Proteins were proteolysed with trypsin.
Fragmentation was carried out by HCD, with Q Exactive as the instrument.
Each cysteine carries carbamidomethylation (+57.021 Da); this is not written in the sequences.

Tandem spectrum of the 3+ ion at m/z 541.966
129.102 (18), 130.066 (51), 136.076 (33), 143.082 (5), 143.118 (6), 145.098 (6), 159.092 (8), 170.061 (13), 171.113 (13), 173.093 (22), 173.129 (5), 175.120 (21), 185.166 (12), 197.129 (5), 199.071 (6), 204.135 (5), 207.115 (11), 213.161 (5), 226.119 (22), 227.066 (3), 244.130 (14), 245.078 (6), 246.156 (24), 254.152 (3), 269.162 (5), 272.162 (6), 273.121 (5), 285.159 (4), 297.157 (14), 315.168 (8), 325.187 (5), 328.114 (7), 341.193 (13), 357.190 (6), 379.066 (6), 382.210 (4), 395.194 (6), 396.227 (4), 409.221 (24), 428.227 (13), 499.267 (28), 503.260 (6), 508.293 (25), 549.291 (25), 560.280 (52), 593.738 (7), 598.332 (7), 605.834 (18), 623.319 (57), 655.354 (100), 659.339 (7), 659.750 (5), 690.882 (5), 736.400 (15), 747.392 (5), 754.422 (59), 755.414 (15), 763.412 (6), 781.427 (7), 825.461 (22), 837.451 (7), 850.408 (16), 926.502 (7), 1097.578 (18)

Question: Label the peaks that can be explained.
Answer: 204.135 (y2 +GK) | 341.193 (y3 +H) | 428.227 (y4 +S) | 499.267 (y5 +A) | 598.332 (y6 +V) | 655.354 (y7 +G) | 754.422 (y8 +V) | 825.461 (y9 +A) | 926.502 (y10 +T) | 1097.578 (y12 +GN) | 549.291 (y12^2) | 605.834 (y13^2 +L) | 690.882 (y15^2 +AV) | 143.082 (b2 +AA) | 244.130 (b3 +T) | 315.168 (b4 +A) | 129.102 (y1-H2O) | 226.119 (b3-H2O) | 297.157 (b4-H2O) | 396.227 (b5-H2O) | 781.427 (b9-H2O) | 143.118 (internal AV-CO) | 145.098 (internal AT-CO) | 171.113 (internal AV) | 173.093 (internal AT) | 185.166 (internal VL-CO) | 213.161 (internal VL) | 254.152 (internal TAV-H2O) | 272.162 (internal TAV) | 273.121 (internal GNT) | 285.159 (internal LGN)

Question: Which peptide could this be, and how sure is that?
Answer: AATAVLGNTAVGVASHGK
Match probability: 0.99

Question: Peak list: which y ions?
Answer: y2, y3, y4, y5, y6, y7, y8, y9, y10, y12, y13 and y15.

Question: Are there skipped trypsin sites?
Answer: It has none.

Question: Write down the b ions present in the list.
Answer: b2, b3 and b4.